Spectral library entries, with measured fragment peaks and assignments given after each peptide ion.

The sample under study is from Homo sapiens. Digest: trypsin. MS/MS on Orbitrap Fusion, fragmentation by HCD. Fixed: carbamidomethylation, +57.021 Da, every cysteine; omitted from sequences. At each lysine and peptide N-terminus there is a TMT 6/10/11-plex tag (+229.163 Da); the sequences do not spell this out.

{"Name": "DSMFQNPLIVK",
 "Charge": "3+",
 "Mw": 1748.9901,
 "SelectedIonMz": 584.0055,
 "ions": [[101.071, 6, "Q immonium"], [104.053, 5, "M immonium"], [120.081, 43, "F immonium"], [136.076, 7], [173.461, 7], [183.149, 20, "PL-CO internal"], [211.144, 15, "PL internal"], [230.170, 17, "cleaved tag"], [243.109, 7, "QN internal"], [276.134, 6, "FQ internal"], [293.710, 8], [309.195, 5], [324.228, 4, "PLI internal"], [355.673, 7], [373.150, 5], [376.276, 62, "y1"], [399.787, 6, "y5++"], [419.703, 5], [432.227, 8, "b2"], [439.781, 6], [468.211, 4], [472.339, 17], [475.344, 100, "y2"], [476.724, 14], [489.360, 8], [520.329, 6], [525.251, 6], [528.335, 15], [529.365, 9], [535.276, 6, "a3"], [563.270, 61, "b3"], [565.269, 5], [573.279, 5], [586.413, 15], [588.429, 98, "y3"], [593.883, 4], [617.382, 18], [643.435, 26], [659.375, 24], [675.334, 13], [675.414, 7], [682.344, 8, "a4"], [687.369, 5], [701.513, 22, "y4"], [710.339, 46, "b4"], [727.366, 6], [732.928, 12], [742.504, 6], [772.460, 10], [774.403, 9], [782.462, 11], [788.418, 4], [798.566, 31, "y5"], [810.405, 7, "a5"], [838.398, 50, "b5"], [845.440, 27], [855.422, 7], [907.420, 7], [912.610, 4, "y6"], [924.446, 9, "a6"], [935.419, 5, "b6-NH3"], [952.441, 83, "b6"], [986.556, 6], [992.507, 14]]}
Probability: 99%